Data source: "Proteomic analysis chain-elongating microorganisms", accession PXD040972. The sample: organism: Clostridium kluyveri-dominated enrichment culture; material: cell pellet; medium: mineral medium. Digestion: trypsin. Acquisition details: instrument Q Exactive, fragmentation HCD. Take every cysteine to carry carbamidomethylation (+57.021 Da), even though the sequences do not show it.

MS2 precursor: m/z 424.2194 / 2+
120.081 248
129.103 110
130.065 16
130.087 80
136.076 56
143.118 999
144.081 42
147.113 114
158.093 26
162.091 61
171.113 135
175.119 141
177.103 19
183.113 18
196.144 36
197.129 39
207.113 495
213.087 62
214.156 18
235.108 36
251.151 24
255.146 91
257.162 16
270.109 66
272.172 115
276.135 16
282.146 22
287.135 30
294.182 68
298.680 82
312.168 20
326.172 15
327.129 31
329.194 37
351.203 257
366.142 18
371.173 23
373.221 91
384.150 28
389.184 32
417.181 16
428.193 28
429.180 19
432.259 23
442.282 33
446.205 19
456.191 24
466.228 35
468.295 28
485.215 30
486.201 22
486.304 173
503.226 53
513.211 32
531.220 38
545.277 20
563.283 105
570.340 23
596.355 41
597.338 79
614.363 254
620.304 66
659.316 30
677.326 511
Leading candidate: GLGGPDGFK, probability 99%
Modifications: none; Elemental formula: C38H58N10O12; Theoretical neutral mass: 846.4236 Da; Error: +0.8 ppm; Explained intensity: 54%; Backbone bonds with an ion: 7 of 8; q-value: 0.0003; Order taken from the database: G1-L2
Fragment matches: 120.08 F immonium, 129.10 y1-H2O, 130.09 y1-NH3, 143.12 a2, 147.11 y1, 171.11 b2, 213.09 internal PD, 270.11 internal GPD, 282.15 y5²⁺, 294.18 y2, 327.13 internal GGPD, 351.20 y3, 417.18 internal PDGF, 466.23 y4, 545.28 y5-H2O, 563.28 y5, 620.30 y6, 659.32 y7-H2O, 677.33 y7